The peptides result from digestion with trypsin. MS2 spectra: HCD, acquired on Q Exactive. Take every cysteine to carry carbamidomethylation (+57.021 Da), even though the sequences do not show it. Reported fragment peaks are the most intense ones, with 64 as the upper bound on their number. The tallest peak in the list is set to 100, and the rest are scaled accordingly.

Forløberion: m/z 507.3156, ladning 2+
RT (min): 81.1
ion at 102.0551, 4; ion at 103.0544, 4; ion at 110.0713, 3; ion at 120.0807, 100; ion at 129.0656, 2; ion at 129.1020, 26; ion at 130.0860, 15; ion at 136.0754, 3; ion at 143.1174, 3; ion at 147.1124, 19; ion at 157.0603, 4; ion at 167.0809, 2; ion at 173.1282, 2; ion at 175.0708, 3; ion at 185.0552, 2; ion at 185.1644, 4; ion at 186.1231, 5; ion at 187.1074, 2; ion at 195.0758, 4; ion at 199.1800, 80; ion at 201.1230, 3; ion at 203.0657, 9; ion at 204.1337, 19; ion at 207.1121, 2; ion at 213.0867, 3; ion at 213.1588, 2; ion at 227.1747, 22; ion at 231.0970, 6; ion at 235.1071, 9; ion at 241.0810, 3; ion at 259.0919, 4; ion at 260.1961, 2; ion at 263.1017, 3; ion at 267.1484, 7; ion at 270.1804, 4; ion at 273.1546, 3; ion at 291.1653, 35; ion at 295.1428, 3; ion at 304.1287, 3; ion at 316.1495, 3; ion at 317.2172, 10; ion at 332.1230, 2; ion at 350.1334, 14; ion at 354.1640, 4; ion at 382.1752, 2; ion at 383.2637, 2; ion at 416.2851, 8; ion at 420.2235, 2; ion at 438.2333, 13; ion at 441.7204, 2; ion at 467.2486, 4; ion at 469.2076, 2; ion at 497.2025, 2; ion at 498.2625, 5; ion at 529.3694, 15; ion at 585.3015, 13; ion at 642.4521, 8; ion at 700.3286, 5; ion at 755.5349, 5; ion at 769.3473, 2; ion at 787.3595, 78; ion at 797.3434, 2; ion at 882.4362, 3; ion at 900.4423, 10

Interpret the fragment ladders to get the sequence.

Neutral mass 1012.617 Da (precursor m/z 507.3156, 2+).

y series, reading in from the C-terminus, initial value water plus a proton (19.018):
y1 147.1124: +128.0946 = K
y2 260.1961: +113.0837 = L/I
y3 317.2172: +57.0211 = G
y4 416.2851: +99.0679 = V
y5 529.3694: +113.0843 = L/I
y6 642.4521: +113.0827 = L/I
y7 755.5349: +113.0828 = L/I
Last y -> MH+ (whole peptide): 258.09 = possibly E + E

So far the sequence reads <258.09>LLLVGLK, with masses in place of the unread parts. I and L are not distinguished.

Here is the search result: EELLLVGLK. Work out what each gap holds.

258.09 = EE (calculated 258.085)
Its calculated mass is 1012.617 Da, and the precursor gives 1012.617.

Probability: 99%
Fragment assignments: {"y1": 147.1124, "y2": 260.1961, "y3": 317.2172, "y4": 416.2851, "y5": 529.3694, "y6": 642.4521, "y7": 755.5349, "b2": 259.0919, "y1-18": 129.1020, "y1-17": 130.0860, "b2-18": 241.0810, "b3-18": 354.1640, "b4-18": 467.2486, "a1": 102.0551, "a2": 231.0970}
Likely interfering peptide: LLSDFFSGK (2+), giving y2 204.1337, b2 227.1747, y3 291.1653, y4 438.2333, y5 585.3015, y6 700.3286, y7 787.3595, y8 900.4423